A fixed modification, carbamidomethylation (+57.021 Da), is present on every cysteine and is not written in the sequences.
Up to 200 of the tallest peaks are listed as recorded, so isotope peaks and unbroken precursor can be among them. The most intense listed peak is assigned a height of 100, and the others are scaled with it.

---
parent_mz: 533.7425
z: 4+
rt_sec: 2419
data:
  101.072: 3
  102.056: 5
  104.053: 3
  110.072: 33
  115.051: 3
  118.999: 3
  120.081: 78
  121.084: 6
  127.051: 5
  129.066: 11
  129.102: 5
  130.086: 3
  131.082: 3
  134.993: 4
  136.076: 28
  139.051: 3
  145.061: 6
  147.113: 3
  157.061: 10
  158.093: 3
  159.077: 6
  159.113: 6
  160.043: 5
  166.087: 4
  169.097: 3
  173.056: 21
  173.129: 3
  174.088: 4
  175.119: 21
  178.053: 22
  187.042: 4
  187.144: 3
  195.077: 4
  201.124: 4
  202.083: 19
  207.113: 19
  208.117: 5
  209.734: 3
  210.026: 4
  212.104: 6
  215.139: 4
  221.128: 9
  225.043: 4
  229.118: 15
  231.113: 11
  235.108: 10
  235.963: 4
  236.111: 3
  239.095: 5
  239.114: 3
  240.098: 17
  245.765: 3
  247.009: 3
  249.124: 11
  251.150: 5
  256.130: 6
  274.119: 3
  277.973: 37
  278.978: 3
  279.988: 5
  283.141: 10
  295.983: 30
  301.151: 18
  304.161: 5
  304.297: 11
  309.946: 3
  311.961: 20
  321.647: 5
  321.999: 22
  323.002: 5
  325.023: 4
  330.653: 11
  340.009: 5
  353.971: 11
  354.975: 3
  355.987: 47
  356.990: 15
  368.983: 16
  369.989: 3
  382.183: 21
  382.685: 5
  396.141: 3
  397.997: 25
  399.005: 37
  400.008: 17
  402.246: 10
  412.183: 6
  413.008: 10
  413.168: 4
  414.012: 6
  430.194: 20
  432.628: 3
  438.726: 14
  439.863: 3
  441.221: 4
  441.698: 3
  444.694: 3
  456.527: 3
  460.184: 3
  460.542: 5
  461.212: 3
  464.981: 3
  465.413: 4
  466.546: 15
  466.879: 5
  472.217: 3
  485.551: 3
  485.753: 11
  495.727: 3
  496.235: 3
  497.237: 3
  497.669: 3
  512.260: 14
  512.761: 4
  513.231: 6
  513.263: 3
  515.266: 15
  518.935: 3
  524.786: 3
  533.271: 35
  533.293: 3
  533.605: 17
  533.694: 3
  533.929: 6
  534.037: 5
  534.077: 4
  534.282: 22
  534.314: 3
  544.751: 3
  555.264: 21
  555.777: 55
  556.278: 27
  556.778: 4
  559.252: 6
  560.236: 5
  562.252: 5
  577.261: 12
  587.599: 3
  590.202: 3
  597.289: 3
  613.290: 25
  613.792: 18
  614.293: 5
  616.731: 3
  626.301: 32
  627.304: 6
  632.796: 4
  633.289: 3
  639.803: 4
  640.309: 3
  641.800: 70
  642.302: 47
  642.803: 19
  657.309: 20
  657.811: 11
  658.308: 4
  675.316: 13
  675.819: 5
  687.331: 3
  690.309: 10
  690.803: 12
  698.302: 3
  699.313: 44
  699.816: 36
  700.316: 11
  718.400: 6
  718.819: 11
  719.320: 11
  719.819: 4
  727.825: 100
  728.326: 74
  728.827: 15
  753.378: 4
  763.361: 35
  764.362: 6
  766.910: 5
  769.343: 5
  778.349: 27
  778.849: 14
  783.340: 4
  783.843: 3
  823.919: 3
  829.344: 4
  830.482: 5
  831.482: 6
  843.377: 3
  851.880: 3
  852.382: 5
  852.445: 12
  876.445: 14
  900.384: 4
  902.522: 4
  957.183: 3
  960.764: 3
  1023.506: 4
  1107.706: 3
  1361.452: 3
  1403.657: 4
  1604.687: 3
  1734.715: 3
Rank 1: NSVEFTGN(deam)GDSFLHANHER
Match confidence: 99%
Alternatives: none
Theoretical neutral mass: 2130.9355 Da | Precursor error: +2.5 ppm | Bonds covered: 17 of 18 | Source protein: Zinc finger protein 350 (ZNF350, Q9GZX5) | Residues: 153-171 | Taxon: Homo sapiens | Precursor neutral mass: 2130.941 Da
Ions assigned:
175.12 → y1
304.16 → y2
441.22 → y3
555.26 → y4
626.30 → y5
763.36 → y6
382.18 → y6²⁺
876.45 → y7
438.73 → y7²⁺
1023.51 → y8
512.26 → y8²⁺
555.78 → y9²⁺
613.29 → y10²⁺
641.80 → y11²⁺
699.31 → y12²⁺
466.55 → y12³⁺
727.83 → y13²⁺
485.55 → y13³⁺
778.35 → y14²⁺
851.88 → y15²⁺
202.08 → b2
301.15 → b3
430.19 → b4
577.26 → b5
158.09 → y1-NH3
632.80 → y11-H2O²⁺
633.29 → y11-NH3²⁺
690.31 → y12-H2O²⁺
690.80 → y12-NH3²⁺
718.82 → y13-H2O²⁺
769.34 → y14-H2O²⁺
843.38 → y15-NH3²⁺
283.14 → b3-H2O
412.18 → b4-H2O
413.17 → b4-NH3
559.25 → b5-H2O
560.24 → b5-NH3
174.09 → a2
131.08 → internal TG-CO
145.06 → internal GN(deam)-CO
159.08 → internal TG
173.06 → internal GN(deam)
201.12 → internal VE-CO
207.11 → internal SF-CO
221.13 → internal FT-CO
229.12 → internal VE
231.11 → internal FT-H2O
235.11 → internal SF
249.12 → internal FT
251.15 → internal LH
102.06 → imm. E
110.07 → imm. H
120.08 → imm. F
121.08 → imm. F isotope
208.12 → internal SF-CO isotope
236.11 → internal SF isotope
382.69 → y6²⁺ isotope
466.88 → y12³⁺ isotope
512.76 → y8²⁺ isotope
513.26 → y8²⁺ 2nd isotope
556.28 → y9²⁺ isotope
556.78 → y9²⁺ 2nd isotope
613.79 → y10²⁺ isotope
614.29 → y10²⁺ 2nd isotope
627.30 → y5 isotope
642.30 → y11²⁺ isotope
642.80 → y11²⁺ 2nd isotope
699.82 → y12²⁺ isotope
700.32 → y12²⁺ 2nd isotope
719.32 → y13-H2O²⁺ isotope
719.82 → y13-H2O²⁺ 2nd isotope
728.33 → y13²⁺ isotope
728.83 → y13²⁺ 2nd isotope
764.36 → y6 isotope
778.85 → y14²⁺ isotope
852.38 → y15²⁺ isotope

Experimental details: In terms of species, the sample is from Homo sapiens. Proteins were proteolysed with trypsin. Ions fragmented via HCD.